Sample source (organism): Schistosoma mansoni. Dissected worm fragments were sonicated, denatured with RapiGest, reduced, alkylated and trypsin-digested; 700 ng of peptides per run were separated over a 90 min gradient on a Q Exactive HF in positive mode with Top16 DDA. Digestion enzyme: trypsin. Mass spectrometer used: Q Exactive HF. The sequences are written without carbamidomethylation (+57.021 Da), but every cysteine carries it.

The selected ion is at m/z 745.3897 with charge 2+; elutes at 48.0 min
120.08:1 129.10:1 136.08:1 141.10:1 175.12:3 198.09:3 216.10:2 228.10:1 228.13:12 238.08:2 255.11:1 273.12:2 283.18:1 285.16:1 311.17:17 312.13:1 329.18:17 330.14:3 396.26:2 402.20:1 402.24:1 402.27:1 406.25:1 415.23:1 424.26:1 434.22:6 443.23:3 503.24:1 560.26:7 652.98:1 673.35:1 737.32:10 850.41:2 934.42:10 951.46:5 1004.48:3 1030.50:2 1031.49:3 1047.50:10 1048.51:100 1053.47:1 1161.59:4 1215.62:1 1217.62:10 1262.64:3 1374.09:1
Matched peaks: y1 at 175.12; int NT-H2O at 198.09; int NT at 216.10; b2 at 228.13; b3-H2O at 311.17; b3 at 329.18; b4-H2O at 424.26; y3 at 434.22; y6 at 737.32; y7 at 850.41; y8-NH3 at 934.42; y8 at 951.46; y9-H2O at 1030.50; y9-NH3 at 1031.49; y9 at 1048.51; y10 at 1161.59; y11 at 1262.64
What it could be:
1. INTLPTITSDCVR, probability 0.99
Elemental formula: C62H108N18O22S
Monoisotopic mass: 1488.7606 Da
Mass error: +2.8 ppm
Bond coverage: 8 of 12
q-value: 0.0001
Protein's organism: Schistosoma mansoni
Neutral mass: 1488.765 Da